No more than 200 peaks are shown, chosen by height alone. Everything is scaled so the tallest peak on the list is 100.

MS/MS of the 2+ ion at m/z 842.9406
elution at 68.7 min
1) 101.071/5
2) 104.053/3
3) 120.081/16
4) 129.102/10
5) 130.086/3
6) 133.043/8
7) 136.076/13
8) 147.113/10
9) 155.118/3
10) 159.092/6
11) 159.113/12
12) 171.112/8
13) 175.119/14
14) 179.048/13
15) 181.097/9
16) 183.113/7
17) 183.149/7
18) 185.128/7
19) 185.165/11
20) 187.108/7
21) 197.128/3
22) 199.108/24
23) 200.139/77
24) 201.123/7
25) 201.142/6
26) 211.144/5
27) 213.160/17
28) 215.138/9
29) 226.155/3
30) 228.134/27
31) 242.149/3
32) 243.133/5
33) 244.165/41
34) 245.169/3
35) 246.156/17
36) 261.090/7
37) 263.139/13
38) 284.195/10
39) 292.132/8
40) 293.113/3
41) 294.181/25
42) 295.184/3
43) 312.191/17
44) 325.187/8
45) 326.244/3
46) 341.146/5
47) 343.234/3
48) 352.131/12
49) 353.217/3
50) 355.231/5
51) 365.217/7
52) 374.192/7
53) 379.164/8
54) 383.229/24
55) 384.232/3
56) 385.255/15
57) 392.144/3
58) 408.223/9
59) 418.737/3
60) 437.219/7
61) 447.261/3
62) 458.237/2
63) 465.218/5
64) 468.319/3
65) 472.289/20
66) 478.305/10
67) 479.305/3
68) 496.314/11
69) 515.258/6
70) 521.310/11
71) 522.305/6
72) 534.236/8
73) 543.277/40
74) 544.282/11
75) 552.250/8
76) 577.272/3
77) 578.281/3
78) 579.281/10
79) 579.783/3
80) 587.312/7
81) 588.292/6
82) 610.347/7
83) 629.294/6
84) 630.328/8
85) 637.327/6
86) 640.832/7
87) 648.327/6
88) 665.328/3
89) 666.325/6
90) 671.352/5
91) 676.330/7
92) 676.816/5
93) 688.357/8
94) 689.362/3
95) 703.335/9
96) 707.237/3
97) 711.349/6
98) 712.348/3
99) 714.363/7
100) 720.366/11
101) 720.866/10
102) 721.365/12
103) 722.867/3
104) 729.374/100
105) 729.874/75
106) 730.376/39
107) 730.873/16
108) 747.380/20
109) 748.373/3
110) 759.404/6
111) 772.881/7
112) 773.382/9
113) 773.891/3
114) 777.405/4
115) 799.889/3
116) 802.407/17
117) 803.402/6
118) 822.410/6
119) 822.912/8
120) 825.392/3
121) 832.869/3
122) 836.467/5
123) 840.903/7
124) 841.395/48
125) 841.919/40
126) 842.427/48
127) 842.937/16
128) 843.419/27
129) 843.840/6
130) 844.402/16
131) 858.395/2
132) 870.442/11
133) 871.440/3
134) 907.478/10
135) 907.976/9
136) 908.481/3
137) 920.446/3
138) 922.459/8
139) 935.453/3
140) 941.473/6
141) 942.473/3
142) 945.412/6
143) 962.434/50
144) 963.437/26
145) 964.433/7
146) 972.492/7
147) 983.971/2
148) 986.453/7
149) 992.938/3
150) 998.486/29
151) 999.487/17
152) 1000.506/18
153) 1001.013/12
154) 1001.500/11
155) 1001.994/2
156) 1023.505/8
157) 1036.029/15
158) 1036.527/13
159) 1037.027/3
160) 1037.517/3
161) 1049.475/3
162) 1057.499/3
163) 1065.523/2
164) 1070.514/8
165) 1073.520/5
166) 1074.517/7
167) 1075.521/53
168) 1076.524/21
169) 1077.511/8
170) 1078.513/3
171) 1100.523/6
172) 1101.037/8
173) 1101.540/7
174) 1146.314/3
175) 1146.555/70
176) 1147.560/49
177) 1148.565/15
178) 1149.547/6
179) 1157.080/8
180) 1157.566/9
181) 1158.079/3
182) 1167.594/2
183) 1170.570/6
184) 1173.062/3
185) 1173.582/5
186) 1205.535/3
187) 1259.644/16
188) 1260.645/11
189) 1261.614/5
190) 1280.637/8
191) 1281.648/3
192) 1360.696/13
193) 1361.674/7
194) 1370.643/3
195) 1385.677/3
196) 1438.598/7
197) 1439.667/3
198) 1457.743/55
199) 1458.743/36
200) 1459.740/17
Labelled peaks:
175.12 y1
385.26 y3
472.29 y4
587.31 y5
688.36 y6
802.41 y7
962.43 y8
1075.52 y9
1146.56 y10
1259.64 y11
630.33 y11++
1360.70 y12
1457.74 y13
729.37 y13++
228.13 b2
325.19 b3
945.41 y8-NH3
1057.50 y9-H2O
720.37 y13-H2O++
777.41 y14-NH3++
408.22 b4-H2O
521.31 b5-H2O
200.14 a2
842.94 parent++
171.11 PT-CO internal
181.10 PT-H2O internal
183.15 LP-CO internal
185.13 IA internal
197.13 TI-H2O internal
199.11 PT internal
211.14 LP internal
215.14 TI internal
294.18 LPT-H2O internal
312.19 LPT internal
383.23 PTIA internal
496.31 PTIAL internal
133.04 imm(C(cam))
201.14 a2 isotope
295.18 LPT-H2O internal isotope
384.23 PTIA internal isotope
689.36 y6 isotope
720.87 y13-H2O++ isotope
721.37 y13-H2O++ 2nd isotope
729.87 y13++ isotope
730.38 y13++ 2nd isotope
730.87 y13++ 3rd isotope
963.44 y8 isotope
964.43 y8 2nd isotope
1076.52 y9 isotope
1147.56 y10 isotope
1148.57 y10 2nd isotope
1260.65 y11 isotope
1458.74 y13 isotope
1459.74 y13 2nd isotope
Candidate sequences: {"NLPTIALC[Carbamidomethyl]NTDSPLR": "very strong"}
PTMs: carbamidomethylation on C8; Formula: C71H121N21O24S; Precursor mass error: +3.1 ppm; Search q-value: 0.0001; Order not shown by the fragments: N1-L2, P13-L14

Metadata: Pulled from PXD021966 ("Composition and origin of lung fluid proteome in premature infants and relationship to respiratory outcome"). Species: Homo sapiens. Global proteomics of tracheal aspirate and plasma from intubated extremely premature infants with lung injury, to find the composition and origin of lung fluid proteins and candidate biomarkers of later respiratory outcome. This deposit contains tracheal aspirate and plasma runs from different infants. Recorded for this sample: material: tracheal aspirate; clinical group: intubated premature infant with lung injury. The proteins were cleaved with trypsin. The spectra come from Q Exactive, and fragmentation was by HCD.